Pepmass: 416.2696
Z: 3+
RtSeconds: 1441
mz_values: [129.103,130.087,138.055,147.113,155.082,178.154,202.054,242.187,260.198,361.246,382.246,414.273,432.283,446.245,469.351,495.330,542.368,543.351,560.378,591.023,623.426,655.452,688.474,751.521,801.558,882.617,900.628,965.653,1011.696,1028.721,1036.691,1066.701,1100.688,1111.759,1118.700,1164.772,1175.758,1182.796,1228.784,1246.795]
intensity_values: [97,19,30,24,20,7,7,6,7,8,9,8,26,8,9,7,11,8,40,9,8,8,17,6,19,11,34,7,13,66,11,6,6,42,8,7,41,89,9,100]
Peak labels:
mz,ion
129.103,y1-H2O+
130.087,y1-NH3+
147.113,y1+
155.082,b2-CH4SO+
242.187,y2-H2O+
260.198,y2+
361.246,y3+
382.246,b4-CH4SO+
414.273,y4-H2O+
432.283,y4+
446.245,b4+
469.351,internal KVLK
495.330,b5-CH4SO+
542.368,y5-H2O+
543.351,y5-NH3+
560.378,y5+
623.426,b6-CH4SO+
688.474,y6+
751.521,b7-CH4SO+
801.558,y7+
882.617,y8-H2O+
900.628,y8+
1011.696,y9-NH3+
1028.721,y9+
1036.691,b10-CH4SO+
1100.688,b10+
1111.759,y10-CH4SO+
1175.758,y10+
1246.795,p+
Ranking: {"AM[+15.9949]KVLKKATLK": "99%"}
Modifications: oxidation on M2; Chemical formula: C56H107N15O14S; Calculated mass: 1245.7843 Da; Precursor error: +2.2 ppm; Share of listed intensity explained: 78%; Bonds covered: 10 of 10; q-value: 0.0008

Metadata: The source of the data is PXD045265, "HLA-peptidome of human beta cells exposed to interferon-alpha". Sampled organism(s): Homo sapiens. Conditions of this sample: strain: ECN90 beta-cell line; material: pancreatic beta cells; treatment: interferon-alpha; fraction: even HPLC fractions pool. No enzymatic digestion preceded the measurement of these peptides. Instrument: Q Exactive HF.